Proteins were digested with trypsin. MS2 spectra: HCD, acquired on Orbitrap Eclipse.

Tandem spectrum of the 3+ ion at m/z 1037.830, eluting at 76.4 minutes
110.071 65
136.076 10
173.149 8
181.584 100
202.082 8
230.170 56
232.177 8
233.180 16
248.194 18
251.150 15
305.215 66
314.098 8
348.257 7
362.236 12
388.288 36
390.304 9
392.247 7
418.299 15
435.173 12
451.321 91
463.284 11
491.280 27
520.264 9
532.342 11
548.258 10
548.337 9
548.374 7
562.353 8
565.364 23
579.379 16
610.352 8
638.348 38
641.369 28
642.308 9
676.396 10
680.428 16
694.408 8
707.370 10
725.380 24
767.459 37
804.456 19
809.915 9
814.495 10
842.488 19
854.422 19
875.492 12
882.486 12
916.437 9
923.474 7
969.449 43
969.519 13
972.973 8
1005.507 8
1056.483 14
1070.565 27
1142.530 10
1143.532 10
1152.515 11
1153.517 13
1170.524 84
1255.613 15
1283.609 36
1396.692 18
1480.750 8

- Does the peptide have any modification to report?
  Yes, it has a TMTpro tag on the N-terminus, phosphorylation on S12 and a TMTpro tag on K22.

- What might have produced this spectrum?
  [+304.2071]-GEFSEDSNIIHS[+79.9663]NNITSDSTQK[+304.2071] (confident)

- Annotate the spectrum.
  [(451.32, "y1"), (579.38, "y2"), (680.43, "y3"), (767.46, "y4"), (882.49, "y5"), (969.52, "y6"), (1070.57, "y7"), (362.24, "b1"), (491.28, "b2"), (638.35, "b3"), (725.38, "b4"), (854.42, "b5"), (969.45, "b6"), (1056.48, "b7"), (1170.52, "b8"), (1283.61, "b9"), (1396.69, "b10"), (562.35, "y2-NH3"), (1480.75, "y11-H3PO4"), (707.37, "b4-H2O"), (1152.52, "b8-H2O"), (463.28, "a2"), (610.35, "a3"), (1142.53, "a8"), (1255.61, "a9"), (202.08, "int(SN)"), (251.15, "int(IH)"), (110.07, "imm. H"), (305.22, "intact tag"), (1143.53, "a8 isotope"), (1153.52, "b8-H2O isotope")]

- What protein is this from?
  Zinc finger protein, putative (PF3D7_1433400, Q8ILC9), residues 2548 to 2569.